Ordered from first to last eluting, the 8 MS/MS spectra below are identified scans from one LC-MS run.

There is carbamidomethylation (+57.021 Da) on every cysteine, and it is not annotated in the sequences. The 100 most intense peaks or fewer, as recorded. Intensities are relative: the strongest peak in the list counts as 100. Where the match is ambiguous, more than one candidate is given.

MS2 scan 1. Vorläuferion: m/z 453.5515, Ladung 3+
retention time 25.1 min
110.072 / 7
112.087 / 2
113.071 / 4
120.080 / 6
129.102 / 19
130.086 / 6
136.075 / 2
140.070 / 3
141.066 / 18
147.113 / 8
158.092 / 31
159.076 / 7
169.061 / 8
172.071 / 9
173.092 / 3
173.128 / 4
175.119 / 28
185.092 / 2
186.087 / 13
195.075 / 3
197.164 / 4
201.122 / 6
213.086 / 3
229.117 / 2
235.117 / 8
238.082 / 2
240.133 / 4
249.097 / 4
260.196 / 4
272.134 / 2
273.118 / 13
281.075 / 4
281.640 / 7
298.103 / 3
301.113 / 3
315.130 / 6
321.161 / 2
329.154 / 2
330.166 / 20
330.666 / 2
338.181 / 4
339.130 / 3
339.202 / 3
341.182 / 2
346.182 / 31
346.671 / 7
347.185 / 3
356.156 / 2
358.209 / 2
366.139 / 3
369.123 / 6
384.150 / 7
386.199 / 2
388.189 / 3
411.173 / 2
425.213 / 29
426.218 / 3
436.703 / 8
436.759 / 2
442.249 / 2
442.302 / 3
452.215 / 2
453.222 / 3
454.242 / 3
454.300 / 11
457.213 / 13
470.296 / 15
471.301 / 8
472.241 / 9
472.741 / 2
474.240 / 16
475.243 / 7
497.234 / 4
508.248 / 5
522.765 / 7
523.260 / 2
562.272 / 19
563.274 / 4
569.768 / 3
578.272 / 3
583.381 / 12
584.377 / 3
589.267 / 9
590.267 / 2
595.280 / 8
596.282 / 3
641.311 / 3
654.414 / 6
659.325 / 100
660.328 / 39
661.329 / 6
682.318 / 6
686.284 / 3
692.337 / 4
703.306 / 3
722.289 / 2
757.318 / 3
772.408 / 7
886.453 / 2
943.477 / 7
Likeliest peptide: NAETGNLPHSYR (high, 99%)
Molecular formula: C57H87N19O20
Explained intensity: 56%
Cleavages seen: 10 of 11
From protein: Ubiquitin carboxyl-terminal hydrolase 37 (USP37, Q86T82)
Marked peaks: y5 = 659.325 | y5 isotope = 660.328 | a2 = 158.092 | y3 = 425.213 | y1 = 175.119 | y5^2 = 330.166 | y4 = 562.272 | int(TG-18) = 141.066 | int(TGN) = 273.118 | b2 = 186.087 | int(GN) = 172.071 | y8^2 = 472.241 | b2-17 = 169.061 | int(PH) = 235.117 | y6 = 772.408 | y4^2 = 281.640 | y8 = 943.477 | y9^2 = 522.765 | immonium H = 110.072 | int(TG) = 159.076 | b7-18 = 682.318 | y5 2nd isotope = 661.329 | b3 = 315.130 | y2 = 338.181 | y4 isotope = 563.274 | b3-17 = 298.103 | y3 isotope = 426.218 | y5-18 = 641.311 | y5^2 isotope = 330.666 | immonium Y = 136.075 | y7 = 886.453 | immonium R-17 = 112.087 | y8^2 isotope = 472.741

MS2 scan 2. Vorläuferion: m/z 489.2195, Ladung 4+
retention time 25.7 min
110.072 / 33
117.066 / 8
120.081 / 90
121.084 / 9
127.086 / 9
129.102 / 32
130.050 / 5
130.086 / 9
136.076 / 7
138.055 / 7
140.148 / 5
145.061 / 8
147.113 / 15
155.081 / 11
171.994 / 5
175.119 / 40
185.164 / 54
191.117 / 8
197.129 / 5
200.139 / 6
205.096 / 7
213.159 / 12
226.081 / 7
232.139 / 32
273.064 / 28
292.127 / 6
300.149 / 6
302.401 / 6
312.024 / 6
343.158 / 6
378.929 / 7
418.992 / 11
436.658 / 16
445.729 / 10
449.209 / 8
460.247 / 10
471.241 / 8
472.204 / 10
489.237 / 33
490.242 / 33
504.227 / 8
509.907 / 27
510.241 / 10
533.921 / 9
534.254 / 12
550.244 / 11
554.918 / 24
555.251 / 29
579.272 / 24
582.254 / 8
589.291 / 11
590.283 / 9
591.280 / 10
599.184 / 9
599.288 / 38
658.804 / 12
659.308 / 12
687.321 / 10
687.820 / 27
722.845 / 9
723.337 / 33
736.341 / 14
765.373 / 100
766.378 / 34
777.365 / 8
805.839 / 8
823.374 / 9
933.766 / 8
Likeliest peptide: SGFAM[Oxidation]AGHENLSHGHTER (high, 99%)
Molecular formula: C80H120N28O28S
Explained intensity: 33%
Cleavages seen: 10 of 17
From protein: Transcription factor HIVEP2 (HIVEP2, P31629)
Marked peaks: immonium F = 120.081 | y1 = 175.119 | y5 = 599.288 | immonium H = 110.072 | y15^3 isotope = 555.251 | y15^3 = 554.918 | y6 = 736.341 | y11^2 isotope = 659.308 | y11^2 = 658.804 | y12^2 = 687.321 | y7 = 823.374 | y10^2 = 590.283 | y13^2 = 722.845 | immonium F isotope = 121.084 | a2 = 117.066 | y5-17 = 582.254 | b2 = 145.061 | y5^2 = 300.149 | b3 = 292.127

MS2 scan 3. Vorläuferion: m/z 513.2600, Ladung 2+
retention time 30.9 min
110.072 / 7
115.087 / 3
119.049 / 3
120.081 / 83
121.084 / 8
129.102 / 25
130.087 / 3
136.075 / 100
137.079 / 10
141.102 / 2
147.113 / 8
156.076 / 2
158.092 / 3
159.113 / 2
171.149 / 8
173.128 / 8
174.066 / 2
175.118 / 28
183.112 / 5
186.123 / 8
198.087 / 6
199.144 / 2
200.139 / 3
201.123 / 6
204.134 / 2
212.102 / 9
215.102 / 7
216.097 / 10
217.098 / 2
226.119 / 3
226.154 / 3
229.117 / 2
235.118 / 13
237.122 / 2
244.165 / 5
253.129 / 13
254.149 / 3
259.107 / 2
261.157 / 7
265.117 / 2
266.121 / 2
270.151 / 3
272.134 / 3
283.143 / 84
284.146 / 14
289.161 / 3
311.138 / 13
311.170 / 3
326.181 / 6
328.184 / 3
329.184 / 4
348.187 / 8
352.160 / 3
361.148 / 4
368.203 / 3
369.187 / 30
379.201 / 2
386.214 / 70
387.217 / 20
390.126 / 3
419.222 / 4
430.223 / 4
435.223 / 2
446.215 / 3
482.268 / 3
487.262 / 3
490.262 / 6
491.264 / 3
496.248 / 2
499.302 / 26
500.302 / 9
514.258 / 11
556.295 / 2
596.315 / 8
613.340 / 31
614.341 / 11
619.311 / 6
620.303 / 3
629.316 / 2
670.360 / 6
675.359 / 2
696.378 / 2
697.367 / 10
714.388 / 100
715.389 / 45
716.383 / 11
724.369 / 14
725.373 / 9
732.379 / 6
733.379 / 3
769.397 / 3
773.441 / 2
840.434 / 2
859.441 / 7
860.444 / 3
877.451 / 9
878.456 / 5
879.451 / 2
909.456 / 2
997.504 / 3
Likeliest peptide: FYTNLPNR as its M+1 isotope (fairly high, 90%)
Molecular formula: C47H69N13O13
Explained intensity: 72%
Cleavages seen: 7 of 7
From protein: VWFA and cache domain-containing protein 1 (CACHD1, Q5VU97)
Marked peaks: y6 = 714.388 | immonium Y = 136.075 | a2 = 283.143 | immonium F = 120.081 | y3 = 386.214 | y6 isotope = 715.389 | y5 = 613.340 | y3-17 = 369.187 | y1 = 175.118 | y4 = 499.302 | y3 isotope = 387.217 | a2 isotope = 284.146 | b2 = 311.138 | y5 isotope = 614.341 | immonium Y isotope = 137.079 | y6-17 = 697.367 | int(TN) = 216.097 | y7 = 877.451 | y4 isotope = 500.302 | int(PN) = 212.102 | immonium F isotope = 121.084 | y5-17 = 596.315 | y7-18 = 859.441 | int(TN-18) = 198.087 | y7 isotope = 878.456 | y7-18^2 = 430.223 | int(TNL) = 329.184 | y2-17 = 272.134 | y3-18 = 368.203 | y4-17 = 482.268 | int(TNL-18) = 311.170 | y1-17 = 158.092 | y7-18 isotope = 860.444 | y2 = 289.161 | int(YT) = 265.117 | y7 2nd isotope = 879.451 | y6-18 = 696.378 | int(TN) isotope = 217.098 | int(YT-28) = 237.122

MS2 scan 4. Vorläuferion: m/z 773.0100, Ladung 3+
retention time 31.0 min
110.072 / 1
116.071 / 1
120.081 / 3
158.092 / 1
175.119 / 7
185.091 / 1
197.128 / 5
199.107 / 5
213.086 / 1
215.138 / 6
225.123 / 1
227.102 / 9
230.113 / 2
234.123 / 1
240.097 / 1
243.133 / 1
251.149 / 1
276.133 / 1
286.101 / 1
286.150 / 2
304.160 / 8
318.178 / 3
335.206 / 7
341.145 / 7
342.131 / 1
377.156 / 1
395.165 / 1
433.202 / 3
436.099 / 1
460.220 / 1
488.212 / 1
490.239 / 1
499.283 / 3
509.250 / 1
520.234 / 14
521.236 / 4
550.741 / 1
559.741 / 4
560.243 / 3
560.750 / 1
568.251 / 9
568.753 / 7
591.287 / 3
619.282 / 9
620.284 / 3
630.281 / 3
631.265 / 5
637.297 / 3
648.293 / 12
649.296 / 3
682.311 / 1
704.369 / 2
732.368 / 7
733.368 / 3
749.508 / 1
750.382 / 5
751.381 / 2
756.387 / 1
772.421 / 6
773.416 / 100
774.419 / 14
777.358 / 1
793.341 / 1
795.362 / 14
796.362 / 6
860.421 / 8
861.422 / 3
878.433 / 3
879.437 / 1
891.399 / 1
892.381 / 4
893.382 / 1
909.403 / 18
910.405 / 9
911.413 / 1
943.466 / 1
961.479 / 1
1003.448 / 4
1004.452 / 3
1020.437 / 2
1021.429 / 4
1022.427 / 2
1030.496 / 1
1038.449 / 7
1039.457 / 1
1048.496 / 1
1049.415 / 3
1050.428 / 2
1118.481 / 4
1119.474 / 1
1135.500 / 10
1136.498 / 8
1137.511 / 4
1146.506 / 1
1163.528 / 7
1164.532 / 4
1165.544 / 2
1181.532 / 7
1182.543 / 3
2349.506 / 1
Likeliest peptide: ELEQHIQTSDPENFQSEER as its M+1 isotope (fairly high, 90%)
Molecular formula: C96H146N28O39
Explained intensity: 63%
Cleavages seen: 14 of 18
From protein: Ubiquitin carboxyl-terminal hydrolase 47 (USP47, Q96K76)
Marked peaks: y7 = 909.403 | y6 = 795.362 | y4 = 520.234 | y5 = 648.293 | y9 = 1135.500 | y7 isotope = 910.405 | y9^2 = 568.251 | int(PE) = 227.102 | b5-18 = 619.282 | y2 = 304.160 | b7-18 = 860.421 | y9 isotope = 1136.498 | b10-18 = 1163.528 | b6-18 = 732.368 | y8 = 1038.449 | y1 = 175.119 | b10 = 1181.532 | int(PEN) = 341.145 | y9^2 isotope = 568.753 | a2 = 215.138 | y6 isotope = 796.362 | int(PE-28) = 199.107 | b6 = 750.382 | y5-17 = 631.265 | y9-17^2 = 559.741 | b10-18 isotope = 1164.532 | y8-17 = 1021.429 | y9-17 = 1118.481 | y7-17 = 892.381 | y9 2nd isotope = 1137.511 | y4 isotope = 521.236 | b7-18 isotope = 861.422 | b10 isotope = 1182.543 | b5-18 isotope = 620.284 | y5 isotope = 649.296 | b6-18 isotope = 733.368 | immonium F = 120.081 | y5-18 = 630.281 | b5 = 637.297 | y9-17^2 isotope = 560.243 | b7 = 878.433 | y3 = 433.202 | y8-18 = 1020.437 | b10-18 2nd isotope = 1165.544 | y2-18 = 286.150 | y8-17 isotope = 1022.427 | b6 isotope = 751.381 | int(QT) = 230.113 | int(HI) = 251.149 | immonium H = 110.072 | int(PENF) = 488.212 | y7 2nd isotope = 911.413 | y8 isotope = 1039.457 | b2-18 = 225.123 | b8-18 = 961.479 | int(EQH-18) = 377.156 | y6-18 = 777.358 | int(DP) = 213.086 | b8^2 = 490.239 | b7 isotope = 879.437 | y7-17 isotope = 893.382 | int(EQH) = 395.165 | int(DPE) = 342.131 | b2 = 243.133 | y7-18 = 891.399 | int(DP-28) = 185.091 | int(FQ) = 276.133 | b9-18 = 1048.496 | y1-17 = 158.092

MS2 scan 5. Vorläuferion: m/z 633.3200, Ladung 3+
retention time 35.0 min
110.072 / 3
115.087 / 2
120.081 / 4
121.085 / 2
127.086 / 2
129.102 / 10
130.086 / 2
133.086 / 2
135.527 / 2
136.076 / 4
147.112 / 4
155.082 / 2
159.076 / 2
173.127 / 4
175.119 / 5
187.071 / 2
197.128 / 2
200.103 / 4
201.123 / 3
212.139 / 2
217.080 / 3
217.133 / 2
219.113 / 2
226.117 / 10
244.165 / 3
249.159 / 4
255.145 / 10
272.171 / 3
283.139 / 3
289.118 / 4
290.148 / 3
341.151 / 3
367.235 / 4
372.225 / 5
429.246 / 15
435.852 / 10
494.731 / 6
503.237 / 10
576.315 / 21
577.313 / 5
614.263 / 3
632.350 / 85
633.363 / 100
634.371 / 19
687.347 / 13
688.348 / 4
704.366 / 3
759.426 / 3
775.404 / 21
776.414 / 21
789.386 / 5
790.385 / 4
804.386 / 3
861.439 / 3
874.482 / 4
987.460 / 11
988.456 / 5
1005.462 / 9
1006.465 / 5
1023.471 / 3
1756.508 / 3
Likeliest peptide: EGLIHEQDTVAQFGPQK as its M+1 isotope (fairly high, 90%)
Molecular formula: C83H129N23O28
Explained intensity: 40%
Cleavages seen: 8 of 16
From protein: Gamma-tubulin complex component 5 (TUBGCP5, Q96RT8)
Marked peaks: y7 = 775.404 | y7 isotope = 776.414 | y5 = 576.315 | y4 = 429.246 | y6-17 = 687.347 | y1-18 = 129.102 | b9-18^2 = 503.237 | int(PQ) = 226.117 | b9-18 = 1005.462 | b7-18 = 789.386 | y3 = 372.225 | b9-18 isotope = 1006.465 | y5 isotope = 577.313 | y8 = 874.482 | immonium F = 120.081 | y6-17 isotope = 688.348 | int(AQ) = 200.103 | b7-18 isotope = 790.385 | int(TV-28) = 173.127 | y1 = 147.112 | immonium H = 110.072 | int(TV) = 201.123 | y6 = 704.366 | b9 = 1023.471 | int(DT) = 217.080 | int(GPQ) = 283.139 | y1-17 = 130.086 | a2 = 159.076 | int(GP) = 155.082 | int(GP-28) = 127.086 | b2 = 187.071

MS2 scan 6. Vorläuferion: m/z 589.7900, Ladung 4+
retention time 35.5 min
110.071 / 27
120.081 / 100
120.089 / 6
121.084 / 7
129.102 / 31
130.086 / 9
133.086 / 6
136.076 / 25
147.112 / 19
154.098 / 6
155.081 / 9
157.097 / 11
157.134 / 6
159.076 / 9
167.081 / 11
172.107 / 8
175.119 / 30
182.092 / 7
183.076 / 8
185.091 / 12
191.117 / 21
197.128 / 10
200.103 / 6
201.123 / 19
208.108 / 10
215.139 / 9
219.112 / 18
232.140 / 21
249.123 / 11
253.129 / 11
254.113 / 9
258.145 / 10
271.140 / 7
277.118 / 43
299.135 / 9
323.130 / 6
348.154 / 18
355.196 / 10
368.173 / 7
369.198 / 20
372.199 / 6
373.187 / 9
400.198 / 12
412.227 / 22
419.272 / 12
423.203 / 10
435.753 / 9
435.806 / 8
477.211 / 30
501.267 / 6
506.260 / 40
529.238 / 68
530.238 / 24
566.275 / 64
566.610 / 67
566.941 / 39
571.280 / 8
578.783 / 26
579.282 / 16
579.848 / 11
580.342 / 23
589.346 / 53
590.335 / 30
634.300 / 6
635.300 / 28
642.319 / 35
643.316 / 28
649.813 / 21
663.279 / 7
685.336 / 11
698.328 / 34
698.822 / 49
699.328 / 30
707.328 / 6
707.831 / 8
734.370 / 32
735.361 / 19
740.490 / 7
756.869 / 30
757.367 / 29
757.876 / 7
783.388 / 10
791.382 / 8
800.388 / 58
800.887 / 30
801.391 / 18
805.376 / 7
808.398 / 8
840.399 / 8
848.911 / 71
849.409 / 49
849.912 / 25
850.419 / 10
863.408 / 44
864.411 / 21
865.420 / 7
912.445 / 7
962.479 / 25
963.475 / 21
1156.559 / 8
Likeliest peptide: QAAFELPSVQEGHVEVEHHGR (high, 99%)
Molecular formula: C102H154N32O33
Explained intensity: 72%
Cleavages seen: 15 of 20
From protein: Transcription factor HIVEP2 (HIVEP2, P31629)
Marked peaks: immonium F = 120.081 | y15^2 = 848.911 | b5-18 = 529.238 | y15^3 isotope = 566.610 | y15^3 = 566.275 | y14^2 = 800.388 | y15^2 isotope = 849.409 | y12-17^2 = 698.822 | y7 = 863.408 | int(FE) = 277.118 | y4 = 506.260 | y15^3 2nd isotope = 566.941 | b6-18 = 642.319 | y12-18^2 = 698.328 | y6 = 734.370 | y1 = 175.119 | y12-17^2 isotope = 699.328 | y13^2 = 756.869 | y14^2 isotope = 800.887 | y13^2 isotope = 757.367 | y5 = 635.300 | immonium H = 110.071 | y10^2 = 578.783 | y8 = 962.479 | y15^2 2nd isotope = 849.912 | b5-18 isotope = 530.238 | int(AF-28) = 191.117 | y2 = 232.140 | y8 isotope = 963.475 | y7 isotope = 864.411 | y3 = 369.198 | int(AFE) = 348.154 | int(AF) = 219.112 | y14^2 2nd isotope = 801.391 | y10^2 isotope = 579.282 | int(PS) = 185.091 | b4-18 = 400.198 | int(PS-18) = 167.081 | b3-18 = 253.129 | int(PS-28) = 157.097 | int(FE-28) = 249.123 | y7-18^2 = 423.203 | y15^2 3rd isotope = 850.419 | b3-17 = 254.113 | y10 = 1156.559 | a2 = 172.107 | y14-18^2 = 791.382 | y12^2 isotope = 707.831 | b2-17 = 183.076 | y15-17^2 = 840.399 | immonium F isotope = 121.084 | y7 2nd isotope = 865.420 | b2-18 = 182.092 | b3 = 271.140 | y12^2 = 707.328 | b2 = 200.103 | y11-18^2 = 634.300

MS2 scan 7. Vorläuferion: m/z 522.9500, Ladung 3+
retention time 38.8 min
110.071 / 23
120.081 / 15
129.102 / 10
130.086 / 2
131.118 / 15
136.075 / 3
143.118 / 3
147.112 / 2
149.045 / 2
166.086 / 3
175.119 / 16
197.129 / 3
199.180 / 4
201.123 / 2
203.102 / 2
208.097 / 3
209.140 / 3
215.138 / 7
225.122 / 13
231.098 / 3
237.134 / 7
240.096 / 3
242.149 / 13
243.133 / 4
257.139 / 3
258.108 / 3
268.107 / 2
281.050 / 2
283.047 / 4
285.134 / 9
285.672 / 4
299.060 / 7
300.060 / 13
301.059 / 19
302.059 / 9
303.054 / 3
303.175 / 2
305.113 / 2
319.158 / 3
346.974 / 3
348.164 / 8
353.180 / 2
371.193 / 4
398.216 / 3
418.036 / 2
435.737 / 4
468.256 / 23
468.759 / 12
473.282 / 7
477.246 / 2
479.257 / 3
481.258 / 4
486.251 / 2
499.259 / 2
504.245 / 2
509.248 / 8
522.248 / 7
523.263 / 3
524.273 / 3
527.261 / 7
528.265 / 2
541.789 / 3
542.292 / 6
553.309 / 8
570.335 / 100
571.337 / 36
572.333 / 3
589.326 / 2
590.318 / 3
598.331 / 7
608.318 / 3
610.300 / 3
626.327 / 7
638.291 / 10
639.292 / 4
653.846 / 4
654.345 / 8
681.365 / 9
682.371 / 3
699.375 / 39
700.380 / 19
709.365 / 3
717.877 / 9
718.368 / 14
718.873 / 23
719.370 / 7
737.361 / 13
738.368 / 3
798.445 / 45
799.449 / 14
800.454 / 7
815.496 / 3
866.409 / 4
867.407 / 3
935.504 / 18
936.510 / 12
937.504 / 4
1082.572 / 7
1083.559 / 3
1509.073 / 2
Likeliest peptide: IQELFHVEPGLQR as its M+1 isotope (fairly high, 90%)
Molecular formula: C71H112N20O20
Explained intensity: 70%
Cleavages seen: 10 of 12
From protein: E3 ubiquitin-protein ligase UHRF1 (UHRF1, Q96T88)
Marked peaks: y5 = 570.335 | y7 = 798.445 | y6 = 699.375 | y5 isotope = 571.337 | immonium H = 110.071 | y12-17^2 isotope = 718.873 | y8^2 = 468.256 | y6 isotope = 700.380 | y8 = 935.504 | y1 = 175.119 | immonium F = 120.081 | y12-17^2 = 718.368 | y7 isotope = 799.449 | b2-17 = 225.122 | b2 = 242.149 | y8 isotope = 936.510 | y8^2 isotope = 468.759 | int(FH) = 285.134 | y12-18^2 = 717.877 | y6-18 = 681.365 | y5-17 = 553.309 | y11-17^2 = 654.345 | int(EL-28) = 215.138 | y10^2 = 598.331 | y12-17^2 2nd isotope = 719.370 | y9 = 1082.572 | int(HV) = 237.134 | int(ELFH) = 527.261 | y4 = 473.282 | y7 2nd isotope = 800.454 | y9^2 isotope = 542.292 | y5^2 = 285.672 | y11-18^2 = 653.846 | int(EL) = 243.133 | b3 = 371.193 | int(QE) = 258.108 | y6-18 isotope = 682.371 | int(FH-28) = 257.139 | y9^2 = 541.789 | int(HV-28) = 209.140 | int(QE-18) = 240.096 | int(LFH) = 398.216 | y2 = 303.175 | y10-18^2 = 589.326 | int(ELFH) isotope = 528.265 | b3-18 = 353.180

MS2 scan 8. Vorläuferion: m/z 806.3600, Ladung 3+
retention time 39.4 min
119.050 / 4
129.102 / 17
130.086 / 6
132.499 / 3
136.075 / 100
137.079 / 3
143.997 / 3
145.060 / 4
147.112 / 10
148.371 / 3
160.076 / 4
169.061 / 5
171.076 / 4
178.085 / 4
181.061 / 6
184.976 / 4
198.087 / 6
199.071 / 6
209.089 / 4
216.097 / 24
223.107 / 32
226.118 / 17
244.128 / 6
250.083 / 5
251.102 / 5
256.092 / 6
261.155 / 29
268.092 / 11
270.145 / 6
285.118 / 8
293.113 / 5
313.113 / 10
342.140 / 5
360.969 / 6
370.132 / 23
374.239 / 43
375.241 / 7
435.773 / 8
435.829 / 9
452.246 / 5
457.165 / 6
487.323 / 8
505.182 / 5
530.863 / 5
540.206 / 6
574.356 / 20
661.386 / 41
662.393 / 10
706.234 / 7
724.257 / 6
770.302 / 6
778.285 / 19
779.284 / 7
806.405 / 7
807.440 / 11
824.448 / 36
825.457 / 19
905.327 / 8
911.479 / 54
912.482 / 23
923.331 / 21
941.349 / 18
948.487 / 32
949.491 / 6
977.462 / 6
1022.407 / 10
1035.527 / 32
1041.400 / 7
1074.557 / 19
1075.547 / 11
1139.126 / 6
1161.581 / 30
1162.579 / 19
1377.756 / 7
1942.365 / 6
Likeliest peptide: EGSGGSTSDYVSQSYSYSSILNK as its M+1 isotope (fairly high, 90%)
Molecular formula: C102H154N26O42
Explained intensity: 69%
Cleavages seen: 12 of 22
From protein: Ubiquitin carboxyl-terminal hydrolase 47 (USP47, Q96K76)
Marked peaks: immonium Y = 136.075 | y8 = 911.479 | y3 = 374.239 | y6 = 661.386 | y7 = 824.448 | int(SY-28) = 223.107 | y10 = 1161.581 | y2 = 261.155 | int(SQ) = 216.097 | y8 isotope = 912.482 | b5-18 = 370.132 | b10-18 = 923.331 | y5 = 574.356 | y10 isotope = 1162.579 | y7 isotope = 825.457 | y9 = 1074.557 | b9 = 778.285 | b10 = 941.349 | y1-18 = 129.102 | b4-18 = 313.113 | y6 isotope = 662.393 | y1 = 147.112 | b11-18 = 1022.407 | y4 = 487.323 | b9 isotope = 779.284 | y3 isotope = 375.241 | int(SQ-18) = 198.087 | b3-18 = 256.092 | b6-18 = 457.165 | y1-17 = 130.086 | y2-17 = 244.128 | b2-18 = 169.061 | int(SY) = 251.102 | int(GS) = 145.060 | immonium Y isotope = 137.079

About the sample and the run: The material is from Homo sapiens. enzyme=trypsin. Peptide fragmentation: HCD.